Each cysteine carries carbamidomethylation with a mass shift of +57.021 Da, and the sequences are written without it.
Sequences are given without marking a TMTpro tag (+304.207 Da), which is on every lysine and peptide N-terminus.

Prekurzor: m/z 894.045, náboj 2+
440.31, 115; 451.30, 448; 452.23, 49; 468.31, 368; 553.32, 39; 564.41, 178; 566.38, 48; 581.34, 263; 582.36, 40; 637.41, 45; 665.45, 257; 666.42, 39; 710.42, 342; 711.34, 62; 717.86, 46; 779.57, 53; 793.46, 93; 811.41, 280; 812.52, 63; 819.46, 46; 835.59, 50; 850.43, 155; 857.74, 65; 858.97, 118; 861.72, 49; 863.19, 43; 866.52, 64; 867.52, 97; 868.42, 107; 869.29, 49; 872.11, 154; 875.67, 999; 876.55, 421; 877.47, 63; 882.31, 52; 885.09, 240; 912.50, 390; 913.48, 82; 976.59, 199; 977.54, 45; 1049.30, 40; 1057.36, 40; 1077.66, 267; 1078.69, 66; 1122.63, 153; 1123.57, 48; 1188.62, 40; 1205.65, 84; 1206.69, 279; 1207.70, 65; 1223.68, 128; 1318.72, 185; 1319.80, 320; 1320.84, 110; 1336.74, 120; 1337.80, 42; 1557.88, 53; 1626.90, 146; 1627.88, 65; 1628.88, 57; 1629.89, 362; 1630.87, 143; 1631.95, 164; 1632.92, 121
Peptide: YIETTPLTIK
Confidence in the match: 99%
Mods: only the fixed ones
Molecular formula: C71[13C]14H141N13[15N]4O23
Theoretical neutral mass: 1786.0737 Da
Explained intensity: 73%
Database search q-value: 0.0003
Organism: Homo sapiens
Observed mass: 1786.075 Da
Stretches of unproven order: P6-L7
Identified fragments: y(1) = 451.30; y(2) = 564.41; y(3) = 665.45; y(5) = 875.67; y(6) = 976.59; y(7) = 1077.66; y(8) = 1206.69; y(9) = 1319.80; b(1) = 468.31; b(2) = 581.34; b(3) = 710.42; b(4) = 811.41; b(5) = 912.50; b(7) = 1122.63; b(8) = 1223.68; b(9) = 1336.74; y(8)-H2O = 1188.62; b(4)-H2O = 793.46; b(8)-H2O = 1205.65; b(9)-H2O = 1318.72; a(1) = 440.31; a(2) = 553.32; precursor-H2O^2+ = 885.09; y(1) iso1 = 452.23; b(2) iso1 = 582.36; y(3) iso1 = 666.42; b(3) iso1 = 711.34; b(4) iso1 = 812.52; y(5) iso1 = 876.55; b(5) iso1 = 913.48; y(6) iso1 = 977.54; y(7) iso1 = 1078.69; b(7) iso1 = 1123.57; y(8) iso1 = 1207.70; y(9) iso1 = 1320.84; b(9) iso1 = 1337.80

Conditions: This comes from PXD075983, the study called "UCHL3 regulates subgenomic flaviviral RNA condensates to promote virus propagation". Sample organism: Homo sapiens. Biotin-labelled proteins captured on streptavidin magnetic beads, eluted by boiling, digested, TMT labelled, peptides fractionated; LC-MS/MS on Q Exactive Orbitrap. The sample: strain: HEK293; material: streptavidin pulldown of cell lysate; extract: biotinylated proteins (BASU proximity labelling, streptavidin enrichment); mixed conditions: ZIKV sfRNA-BoxB or control RNA motif, Zika virus or mock infection. Cleavage enzyme: trypsin. The instrument was Q Exactive HF, and the fragmentation method was CID. Low-resolution MS/MS; allow 0.5 m/z on fragment masses.